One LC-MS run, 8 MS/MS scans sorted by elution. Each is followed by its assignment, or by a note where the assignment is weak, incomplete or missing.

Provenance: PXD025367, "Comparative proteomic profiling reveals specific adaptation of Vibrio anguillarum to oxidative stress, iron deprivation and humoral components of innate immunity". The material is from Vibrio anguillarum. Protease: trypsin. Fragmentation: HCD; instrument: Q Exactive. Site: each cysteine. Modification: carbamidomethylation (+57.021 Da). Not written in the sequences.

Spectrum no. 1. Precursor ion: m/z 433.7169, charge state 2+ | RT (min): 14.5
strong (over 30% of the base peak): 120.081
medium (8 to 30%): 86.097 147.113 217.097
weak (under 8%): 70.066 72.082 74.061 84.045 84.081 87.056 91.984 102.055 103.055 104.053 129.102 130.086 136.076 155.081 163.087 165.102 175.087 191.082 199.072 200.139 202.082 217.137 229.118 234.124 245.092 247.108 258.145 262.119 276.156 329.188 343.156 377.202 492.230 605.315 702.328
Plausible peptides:
#1 FNIDTEK (0.90)
Theoretical neutral mass: 865.4181 Da; Organism: Vibrio anguillarum; Neutral mass: 865.419 Da
Assignments:
y1 147.113
y2 276.156
y3 377.202
y4 492.230
y5 605.315
b2 262.119
y1-H2O 129.102
y1-NH3 130.086
y2-H2O 258.145
y6-NH3 702.328
b2-NH3 245.092
a2 234.124
internal ID 229.118
imm(T) 74.061
imm(E-H2O) 84.045
imm(K-NH3) 84.081
imm(L/I) 86.097
imm(N) 87.056
imm(E) 102.055
imm(F) 120.081

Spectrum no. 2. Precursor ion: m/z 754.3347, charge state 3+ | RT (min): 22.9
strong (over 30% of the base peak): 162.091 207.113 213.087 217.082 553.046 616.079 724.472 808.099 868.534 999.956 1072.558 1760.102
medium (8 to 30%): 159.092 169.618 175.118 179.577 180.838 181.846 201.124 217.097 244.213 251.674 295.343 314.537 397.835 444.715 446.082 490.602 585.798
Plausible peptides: none found
Neutral mass: 2259.982 Da

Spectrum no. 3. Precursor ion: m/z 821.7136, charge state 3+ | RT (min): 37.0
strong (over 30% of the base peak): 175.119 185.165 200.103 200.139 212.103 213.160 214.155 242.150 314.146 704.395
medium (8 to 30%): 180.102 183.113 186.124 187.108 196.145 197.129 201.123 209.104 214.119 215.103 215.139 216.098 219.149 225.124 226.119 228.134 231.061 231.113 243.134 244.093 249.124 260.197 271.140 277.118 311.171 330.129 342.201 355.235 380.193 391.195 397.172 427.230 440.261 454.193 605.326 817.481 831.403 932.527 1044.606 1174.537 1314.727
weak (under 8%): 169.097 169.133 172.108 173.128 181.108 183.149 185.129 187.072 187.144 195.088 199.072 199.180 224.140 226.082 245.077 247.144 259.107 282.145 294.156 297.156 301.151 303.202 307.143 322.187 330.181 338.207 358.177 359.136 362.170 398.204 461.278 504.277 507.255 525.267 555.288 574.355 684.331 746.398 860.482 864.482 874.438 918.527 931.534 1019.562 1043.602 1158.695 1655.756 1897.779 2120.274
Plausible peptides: no reliable match
Neutral mass: 2462.119 Da

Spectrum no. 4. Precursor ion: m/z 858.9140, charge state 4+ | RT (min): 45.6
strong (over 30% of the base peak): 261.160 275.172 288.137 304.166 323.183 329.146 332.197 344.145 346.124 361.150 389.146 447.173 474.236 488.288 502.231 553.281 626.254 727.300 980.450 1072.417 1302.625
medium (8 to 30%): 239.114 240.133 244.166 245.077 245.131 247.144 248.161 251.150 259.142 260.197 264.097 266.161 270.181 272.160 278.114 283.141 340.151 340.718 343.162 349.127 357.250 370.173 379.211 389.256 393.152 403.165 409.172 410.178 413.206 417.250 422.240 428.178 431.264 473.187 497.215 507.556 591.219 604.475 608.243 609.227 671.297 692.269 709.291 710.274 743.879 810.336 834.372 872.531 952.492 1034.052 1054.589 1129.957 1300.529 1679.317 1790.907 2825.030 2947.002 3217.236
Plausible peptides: none found
Neutral mass: 3431.627 Da

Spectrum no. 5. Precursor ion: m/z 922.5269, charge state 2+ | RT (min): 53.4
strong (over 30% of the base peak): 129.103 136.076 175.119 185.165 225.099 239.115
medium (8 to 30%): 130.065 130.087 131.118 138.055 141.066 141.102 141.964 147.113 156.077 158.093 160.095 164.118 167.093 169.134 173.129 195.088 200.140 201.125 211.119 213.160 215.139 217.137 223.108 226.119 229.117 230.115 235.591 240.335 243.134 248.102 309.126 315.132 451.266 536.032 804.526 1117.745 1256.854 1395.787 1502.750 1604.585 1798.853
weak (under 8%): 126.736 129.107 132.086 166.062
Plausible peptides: not identified
Neutral mass: 1843.039 Da

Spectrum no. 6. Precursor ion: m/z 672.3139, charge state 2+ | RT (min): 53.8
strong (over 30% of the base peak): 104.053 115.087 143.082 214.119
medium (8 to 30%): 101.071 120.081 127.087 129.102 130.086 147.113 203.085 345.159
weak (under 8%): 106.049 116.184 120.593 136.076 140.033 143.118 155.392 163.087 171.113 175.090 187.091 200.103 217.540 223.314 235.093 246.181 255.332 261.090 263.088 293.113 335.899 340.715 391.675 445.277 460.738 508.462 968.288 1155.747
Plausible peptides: not identified
Neutral mass: 1342.613 Da

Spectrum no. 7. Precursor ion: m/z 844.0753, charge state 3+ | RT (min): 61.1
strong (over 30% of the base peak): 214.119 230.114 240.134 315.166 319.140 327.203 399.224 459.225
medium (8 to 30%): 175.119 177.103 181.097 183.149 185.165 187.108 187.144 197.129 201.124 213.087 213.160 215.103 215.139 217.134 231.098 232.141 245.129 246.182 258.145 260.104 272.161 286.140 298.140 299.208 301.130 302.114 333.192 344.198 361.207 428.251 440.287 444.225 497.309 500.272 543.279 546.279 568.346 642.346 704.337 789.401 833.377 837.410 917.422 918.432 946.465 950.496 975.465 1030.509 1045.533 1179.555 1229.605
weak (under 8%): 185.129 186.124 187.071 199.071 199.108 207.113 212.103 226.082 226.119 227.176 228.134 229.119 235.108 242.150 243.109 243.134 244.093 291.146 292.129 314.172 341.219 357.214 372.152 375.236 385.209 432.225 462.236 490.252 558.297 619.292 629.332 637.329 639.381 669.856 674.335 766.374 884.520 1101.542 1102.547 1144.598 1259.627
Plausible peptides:
#1 NGFIPFVDVAYQGFGEGLEEDVK (0.90)
Theoretical neutral mass: 2529.2064 Da; Neutral mass: 2529.204 Da
Assignments:
y2 246.182
y3 361.207
y4 490.252
y5 619.292
y7 789.401
y9 975.465
y11 1179.555
b3 319.140
b4 432.225
b3-H2O 301.130
b3-NH3 302.114
a3 291.146

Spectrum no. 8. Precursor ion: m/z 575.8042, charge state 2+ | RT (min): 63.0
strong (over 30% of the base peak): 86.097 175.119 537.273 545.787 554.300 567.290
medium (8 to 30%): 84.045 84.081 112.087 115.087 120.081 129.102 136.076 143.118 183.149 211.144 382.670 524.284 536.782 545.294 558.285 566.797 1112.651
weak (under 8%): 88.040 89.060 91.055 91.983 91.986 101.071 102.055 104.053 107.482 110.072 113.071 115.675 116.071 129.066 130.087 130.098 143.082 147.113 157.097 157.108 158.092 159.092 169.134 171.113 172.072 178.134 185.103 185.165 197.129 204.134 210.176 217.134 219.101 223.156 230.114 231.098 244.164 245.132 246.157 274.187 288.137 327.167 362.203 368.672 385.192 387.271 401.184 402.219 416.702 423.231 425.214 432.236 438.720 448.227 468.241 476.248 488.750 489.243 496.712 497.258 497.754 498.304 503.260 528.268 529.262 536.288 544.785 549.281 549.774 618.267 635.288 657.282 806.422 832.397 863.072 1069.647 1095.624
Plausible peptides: none found
Neutral mass: 1149.594 Da